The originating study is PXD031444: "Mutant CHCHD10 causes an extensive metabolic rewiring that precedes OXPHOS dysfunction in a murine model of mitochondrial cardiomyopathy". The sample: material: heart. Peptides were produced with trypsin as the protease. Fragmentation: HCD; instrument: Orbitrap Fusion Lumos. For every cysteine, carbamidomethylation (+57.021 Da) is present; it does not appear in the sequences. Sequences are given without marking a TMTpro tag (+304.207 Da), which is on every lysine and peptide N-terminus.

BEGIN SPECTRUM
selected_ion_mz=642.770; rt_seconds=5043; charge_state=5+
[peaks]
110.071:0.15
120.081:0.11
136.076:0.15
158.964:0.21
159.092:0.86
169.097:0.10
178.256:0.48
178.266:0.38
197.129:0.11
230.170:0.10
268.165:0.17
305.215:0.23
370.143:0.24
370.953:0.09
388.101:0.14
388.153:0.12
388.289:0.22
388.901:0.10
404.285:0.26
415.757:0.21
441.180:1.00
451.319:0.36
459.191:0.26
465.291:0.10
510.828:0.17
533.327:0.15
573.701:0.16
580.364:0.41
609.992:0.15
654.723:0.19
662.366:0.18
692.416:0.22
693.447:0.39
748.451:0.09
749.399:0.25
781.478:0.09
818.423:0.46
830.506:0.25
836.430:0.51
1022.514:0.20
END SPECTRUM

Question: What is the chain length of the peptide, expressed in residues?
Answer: 20 residues in total.

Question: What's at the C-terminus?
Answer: K, that is, lysine.

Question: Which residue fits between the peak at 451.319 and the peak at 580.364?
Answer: The interval measures 129.045 and matches glutamate (E), residue mass 129.043.

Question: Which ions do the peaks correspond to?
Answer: 451.319 = y1 +K; 580.364 = y2 +E; 693.447 = y3 +L; 830.506 = y4 +H; 415.757 = y4^2; 465.291 = y5^2 +V; 654.723 = y12^3; 692.416 = y13^3 +I; 404.285 = b1 +V; 533.327 = b2 +E; 662.366 = b3 +E; 749.399 = b4 +S; 836.430 = b5 +S; 1022.514 = b6 +W; 818.423 = b5-H2O; 110.071 = Imm-H; 159.092 = Imm-W; 305.215 = intact tag

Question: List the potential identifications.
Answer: VEESSWLIEDGKVVTVHLEK
P(correct): 0.99

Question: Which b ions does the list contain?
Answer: b1, b2, b3, b4, b5 and b6.

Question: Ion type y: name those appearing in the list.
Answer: y1, y2, y3, y4, y5, y12 and y13.